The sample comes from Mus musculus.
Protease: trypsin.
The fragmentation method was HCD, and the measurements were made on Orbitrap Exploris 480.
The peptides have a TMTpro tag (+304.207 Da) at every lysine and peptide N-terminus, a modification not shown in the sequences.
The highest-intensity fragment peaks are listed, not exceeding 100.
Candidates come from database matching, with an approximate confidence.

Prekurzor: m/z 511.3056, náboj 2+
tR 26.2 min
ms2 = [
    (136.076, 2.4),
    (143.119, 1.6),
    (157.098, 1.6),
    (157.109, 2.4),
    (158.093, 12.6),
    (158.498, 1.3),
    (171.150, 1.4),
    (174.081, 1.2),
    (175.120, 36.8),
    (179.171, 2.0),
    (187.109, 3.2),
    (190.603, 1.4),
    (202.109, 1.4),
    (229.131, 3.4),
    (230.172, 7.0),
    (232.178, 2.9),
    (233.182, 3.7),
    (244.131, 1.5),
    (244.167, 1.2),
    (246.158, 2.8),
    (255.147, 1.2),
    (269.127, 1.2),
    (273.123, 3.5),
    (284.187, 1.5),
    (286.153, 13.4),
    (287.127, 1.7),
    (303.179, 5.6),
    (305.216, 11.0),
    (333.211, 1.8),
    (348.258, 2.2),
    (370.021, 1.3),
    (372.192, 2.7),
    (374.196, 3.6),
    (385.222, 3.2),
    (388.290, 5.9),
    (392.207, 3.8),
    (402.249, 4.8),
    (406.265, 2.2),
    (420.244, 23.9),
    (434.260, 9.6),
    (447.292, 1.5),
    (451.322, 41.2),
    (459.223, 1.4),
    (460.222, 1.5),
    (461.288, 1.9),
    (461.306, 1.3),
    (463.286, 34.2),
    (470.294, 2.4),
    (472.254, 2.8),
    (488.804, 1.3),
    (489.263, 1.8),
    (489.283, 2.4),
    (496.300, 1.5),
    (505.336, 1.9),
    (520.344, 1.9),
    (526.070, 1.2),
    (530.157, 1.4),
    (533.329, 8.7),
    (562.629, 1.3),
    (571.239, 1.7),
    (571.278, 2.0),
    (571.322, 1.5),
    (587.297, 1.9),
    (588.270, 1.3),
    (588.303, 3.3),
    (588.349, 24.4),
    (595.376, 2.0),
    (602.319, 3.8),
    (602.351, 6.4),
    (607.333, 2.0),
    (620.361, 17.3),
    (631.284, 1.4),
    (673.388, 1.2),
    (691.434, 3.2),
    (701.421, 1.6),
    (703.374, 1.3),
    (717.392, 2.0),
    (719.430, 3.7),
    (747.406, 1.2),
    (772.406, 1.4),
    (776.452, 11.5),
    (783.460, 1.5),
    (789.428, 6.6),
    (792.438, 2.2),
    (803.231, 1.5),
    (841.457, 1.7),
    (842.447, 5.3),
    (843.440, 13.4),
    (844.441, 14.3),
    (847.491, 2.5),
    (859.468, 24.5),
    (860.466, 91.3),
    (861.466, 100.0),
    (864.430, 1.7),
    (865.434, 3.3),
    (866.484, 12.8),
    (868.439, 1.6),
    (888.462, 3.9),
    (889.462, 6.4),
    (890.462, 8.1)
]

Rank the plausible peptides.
{"EVSVGAR": 0.99}

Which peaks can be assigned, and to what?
[(157.109, "y1-H2O+"), (158.093, "y1-NH3+"), (175.120, "y1+"), (229.131, "y2-NH3+"), (244.131, "internal SVG"), (246.158, "y2+"), (286.153, "y3-NH3+"), (303.179, "y3+"), (305.216, "intact tag"), (385.222, "y4-NH3+"), (402.249, "y4+"), (406.265, "a1+"), (434.260, "b1+"), (472.254, "y5-NH3+"), (489.283, "y5+"), (505.336, "a2+"), (533.329, "b2+"), (571.322, "y6-NH3+"), (588.349, "y6+"), (602.351, "b3-H2O+"), (620.361, "b3+"), (691.434, "a4+"), (701.421, "b4-H2O+"), (719.430, "b4+"), (776.452, "b5+"), (847.491, "b6+")]

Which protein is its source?
RRP12-like protein (Rrp12, Q6P5B0), residues 869 to 875.